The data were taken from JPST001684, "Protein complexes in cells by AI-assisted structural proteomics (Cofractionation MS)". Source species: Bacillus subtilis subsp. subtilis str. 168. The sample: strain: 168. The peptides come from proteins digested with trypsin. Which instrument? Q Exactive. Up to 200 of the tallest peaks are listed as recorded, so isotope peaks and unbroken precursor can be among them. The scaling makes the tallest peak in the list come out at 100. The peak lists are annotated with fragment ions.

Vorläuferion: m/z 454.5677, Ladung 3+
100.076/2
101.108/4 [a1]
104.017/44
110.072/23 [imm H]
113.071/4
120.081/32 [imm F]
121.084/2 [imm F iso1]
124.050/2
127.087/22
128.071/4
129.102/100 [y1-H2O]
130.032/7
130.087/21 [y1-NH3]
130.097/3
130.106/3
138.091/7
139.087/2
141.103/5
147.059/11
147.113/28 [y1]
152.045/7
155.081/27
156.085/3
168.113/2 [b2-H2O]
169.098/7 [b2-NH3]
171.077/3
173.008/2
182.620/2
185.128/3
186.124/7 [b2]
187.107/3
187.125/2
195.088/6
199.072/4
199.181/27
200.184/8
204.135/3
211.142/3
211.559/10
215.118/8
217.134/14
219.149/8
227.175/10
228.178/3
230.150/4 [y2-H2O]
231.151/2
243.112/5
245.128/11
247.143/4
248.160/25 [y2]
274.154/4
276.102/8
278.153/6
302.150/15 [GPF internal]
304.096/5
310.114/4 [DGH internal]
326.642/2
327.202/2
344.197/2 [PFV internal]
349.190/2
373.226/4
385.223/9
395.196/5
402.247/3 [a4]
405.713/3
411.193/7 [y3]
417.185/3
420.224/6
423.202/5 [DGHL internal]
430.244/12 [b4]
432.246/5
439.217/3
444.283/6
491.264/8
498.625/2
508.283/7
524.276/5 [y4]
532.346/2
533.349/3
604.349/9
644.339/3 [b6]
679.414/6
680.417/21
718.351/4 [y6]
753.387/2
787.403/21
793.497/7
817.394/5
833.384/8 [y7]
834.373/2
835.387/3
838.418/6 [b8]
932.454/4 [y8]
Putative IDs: {"KGPFVDGHLM(diox)TK": 0.90}
Mods: dioxidation on M10; Precursor mass error: +0.3 ppm; Bonds covered: 8 of 11; Protein match: Small ribosomal subunit protein uS19 (rpsS, P21476); Organism: Bacillus subtilis; Precursor neutral mass: 1360.681 Da; Residues the ladder does not order: K1-G2, P3-F4, G7-H8